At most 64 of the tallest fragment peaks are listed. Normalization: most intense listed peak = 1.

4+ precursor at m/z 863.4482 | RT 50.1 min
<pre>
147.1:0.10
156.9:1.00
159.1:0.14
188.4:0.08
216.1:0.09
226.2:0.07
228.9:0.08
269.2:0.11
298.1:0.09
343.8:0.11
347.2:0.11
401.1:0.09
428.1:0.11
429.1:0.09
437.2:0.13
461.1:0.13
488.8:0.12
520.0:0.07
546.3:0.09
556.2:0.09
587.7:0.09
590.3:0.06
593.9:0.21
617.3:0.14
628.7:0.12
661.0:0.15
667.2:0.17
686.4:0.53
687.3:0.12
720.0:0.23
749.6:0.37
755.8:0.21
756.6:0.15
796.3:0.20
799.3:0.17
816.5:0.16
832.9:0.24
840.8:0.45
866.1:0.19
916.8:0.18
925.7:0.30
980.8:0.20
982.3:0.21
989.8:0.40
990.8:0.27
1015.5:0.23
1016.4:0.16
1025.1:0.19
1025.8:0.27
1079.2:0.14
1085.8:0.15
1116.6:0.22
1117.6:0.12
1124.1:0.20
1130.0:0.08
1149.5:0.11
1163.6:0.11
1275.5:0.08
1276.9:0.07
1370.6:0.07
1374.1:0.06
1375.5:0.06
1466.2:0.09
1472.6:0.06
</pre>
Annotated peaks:
686.4  y6
840.8  b16++
989.8  b19++
1015.5  y9
1116.6  y10
1025.1  b20++
799.3  y7
1016.4  y9 iso1
617.3  b18+++
461.1  y4
687.3  y6 iso1
1117.6  y10 iso1
347.2  y3
343.8  y6++
1163.6  a11
147.1  y1
298.1  b3-NH3
216.1  b2
1276.9  y25++
1374.1  b27-H2O++
Best hit: QSVKERLGPVPSATTEPAEAQSATSELPQNVTK
Chance of being right: 0.90
PTMs: none | Formula: C146H244N42O54 | Theoretical neutral mass: 3449.7638 Da | Error: -0.0 ppm | Intensity explained: 33% | Backbone bonds with an ion: 13 of 32 | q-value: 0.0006 | From protein: RNA-binding protein 26 (Rbm26, Q6NZN0) | Taxon: Mus musculus | Precursor neutral mass: 3449.764 Da

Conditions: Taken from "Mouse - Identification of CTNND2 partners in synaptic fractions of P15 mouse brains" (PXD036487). The specimen is from Mus musculus. Recorded for this sample: strain: Swiss; material: brain synaptic membrane fraction; time: postnatal day 15. Protein cleavage by trypsin. Instrument used: Orbitrap Fusion. Fragmentation used: HCD. Fragments were measured at unit resolution, so match them within 0.5 m/z.